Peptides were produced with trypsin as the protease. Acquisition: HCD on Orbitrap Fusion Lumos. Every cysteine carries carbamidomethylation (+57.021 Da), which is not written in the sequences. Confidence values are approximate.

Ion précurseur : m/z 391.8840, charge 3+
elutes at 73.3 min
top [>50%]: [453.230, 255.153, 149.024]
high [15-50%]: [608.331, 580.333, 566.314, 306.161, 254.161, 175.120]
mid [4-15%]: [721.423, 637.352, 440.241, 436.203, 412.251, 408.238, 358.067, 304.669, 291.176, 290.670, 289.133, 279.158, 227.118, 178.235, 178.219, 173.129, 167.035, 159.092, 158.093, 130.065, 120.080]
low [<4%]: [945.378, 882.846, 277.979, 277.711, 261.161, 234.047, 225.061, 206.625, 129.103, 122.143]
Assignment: PRWPAIFMR, probability 99%
Molecular formula: C56H84N16O10S | Theoretical neutral mass: 1172.6277 Da | Precursor error: +2.1 ppm | Bond coverage: 7 of 8
Fragment annotation: [(453.230, "y3"), (608.331, "b5"), (566.314, "y4"), (254.161, "b2"), (175.120, "y1"), (306.161, "y2"), (637.352, "y5"), (304.669, "b5++"), (120.080, "imm. F"), (440.241, "b3"), (289.133, "y2-NH3"), (159.092, "imm. W"), (721.423, "b6"), (227.118, "y3++"), (436.203, "y3-NH3"), (412.251, "a3"), (158.093, "y1-NH3"), (261.161, "internal IF")]